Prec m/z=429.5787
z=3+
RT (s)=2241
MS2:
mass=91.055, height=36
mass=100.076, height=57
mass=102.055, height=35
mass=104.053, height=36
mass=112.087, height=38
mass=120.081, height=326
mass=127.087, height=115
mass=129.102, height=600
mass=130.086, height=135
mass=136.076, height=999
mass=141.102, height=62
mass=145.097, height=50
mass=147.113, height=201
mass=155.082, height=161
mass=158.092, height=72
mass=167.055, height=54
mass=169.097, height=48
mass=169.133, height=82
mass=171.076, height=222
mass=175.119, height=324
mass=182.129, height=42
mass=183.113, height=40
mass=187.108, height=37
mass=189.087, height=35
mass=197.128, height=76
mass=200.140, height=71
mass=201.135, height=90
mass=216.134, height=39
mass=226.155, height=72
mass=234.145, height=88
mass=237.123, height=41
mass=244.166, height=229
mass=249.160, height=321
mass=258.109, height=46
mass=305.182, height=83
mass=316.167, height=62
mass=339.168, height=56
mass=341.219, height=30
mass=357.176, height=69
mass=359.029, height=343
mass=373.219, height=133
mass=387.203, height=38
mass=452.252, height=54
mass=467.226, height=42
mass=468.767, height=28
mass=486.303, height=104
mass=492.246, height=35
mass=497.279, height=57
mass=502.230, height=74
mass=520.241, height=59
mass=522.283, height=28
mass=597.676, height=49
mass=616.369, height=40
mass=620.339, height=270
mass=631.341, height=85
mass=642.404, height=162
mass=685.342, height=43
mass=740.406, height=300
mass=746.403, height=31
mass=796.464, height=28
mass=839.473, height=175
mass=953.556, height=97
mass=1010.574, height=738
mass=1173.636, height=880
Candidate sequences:
* IYGPVDRLPTR	confident, 99%
Calculated monoisotopic mass: 1285.7143 Da
Backbone bonds with an ion: 7 of 10
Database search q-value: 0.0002
Fragment annotation: 112.087 [imm(R-NH3)], 127.087 [internal GP-CO], 136.076 [imm(Y)], 155.082 [internal GP], 158.092 [y(1)-NH3+], 169.133 [internal PV-CO], 175.119 [y(1)+], 197.128 [internal PV], 249.160 [a(2)+], 316.167 [b(3)-H2O+], 373.219 [y(3)+], 468.767 [y(8)-NH3++], 486.303 [y(4)+], 497.279 [b(9)-H2O++], 642.404 [y(5)+], 740.406 [y(6)-NH3+], 839.473 [y(7)-NH3+], 953.556 [y(8)+], 1010.574 [y(9)+], 1173.636 [y(10)+]

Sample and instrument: The sample was obtained from Schistosoma mansoni. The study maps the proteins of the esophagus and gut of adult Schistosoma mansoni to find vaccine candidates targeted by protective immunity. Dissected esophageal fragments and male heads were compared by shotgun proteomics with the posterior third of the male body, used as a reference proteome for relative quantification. Proteolysis was carried out with trypsin.